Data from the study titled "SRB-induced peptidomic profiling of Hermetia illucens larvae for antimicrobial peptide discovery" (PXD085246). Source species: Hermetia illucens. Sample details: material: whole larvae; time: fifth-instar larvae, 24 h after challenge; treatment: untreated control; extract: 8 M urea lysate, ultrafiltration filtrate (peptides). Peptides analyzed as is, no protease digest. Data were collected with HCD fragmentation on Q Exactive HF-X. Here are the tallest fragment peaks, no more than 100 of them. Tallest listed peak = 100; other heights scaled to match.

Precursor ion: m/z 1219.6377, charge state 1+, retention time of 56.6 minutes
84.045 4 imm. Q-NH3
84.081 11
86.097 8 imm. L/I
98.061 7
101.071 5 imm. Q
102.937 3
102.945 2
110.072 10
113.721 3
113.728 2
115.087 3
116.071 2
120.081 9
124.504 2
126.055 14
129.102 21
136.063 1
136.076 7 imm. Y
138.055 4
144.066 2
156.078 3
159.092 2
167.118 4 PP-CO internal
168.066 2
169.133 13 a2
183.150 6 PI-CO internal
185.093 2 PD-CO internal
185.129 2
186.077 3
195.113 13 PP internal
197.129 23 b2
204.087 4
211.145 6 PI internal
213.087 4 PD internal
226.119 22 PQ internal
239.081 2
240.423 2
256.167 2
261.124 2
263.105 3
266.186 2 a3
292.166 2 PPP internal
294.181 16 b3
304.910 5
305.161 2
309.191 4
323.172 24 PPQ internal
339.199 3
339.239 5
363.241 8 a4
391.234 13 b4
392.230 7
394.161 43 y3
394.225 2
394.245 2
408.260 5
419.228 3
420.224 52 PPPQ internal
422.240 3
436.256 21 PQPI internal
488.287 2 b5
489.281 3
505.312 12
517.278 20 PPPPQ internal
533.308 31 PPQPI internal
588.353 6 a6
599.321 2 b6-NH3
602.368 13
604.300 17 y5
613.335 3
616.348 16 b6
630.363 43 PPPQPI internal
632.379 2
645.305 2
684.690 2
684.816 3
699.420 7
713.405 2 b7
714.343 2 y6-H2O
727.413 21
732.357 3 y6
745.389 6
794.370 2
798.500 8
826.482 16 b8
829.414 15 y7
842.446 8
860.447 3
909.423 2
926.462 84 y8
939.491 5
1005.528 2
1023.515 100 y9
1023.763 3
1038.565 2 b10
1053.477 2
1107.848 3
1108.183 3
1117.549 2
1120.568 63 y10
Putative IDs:
1. VPPPPQPIPDY (99%)
Modified residues: none
Chemical formula: C59H86N12O16
Theoretical neutral mass: 1218.6285 Da
Mass error: +1.6 ppm
Matched intensity: 72%
Backbone bonds with an ion: 9 of 10
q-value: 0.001
Neutral mass: 1218.630 Da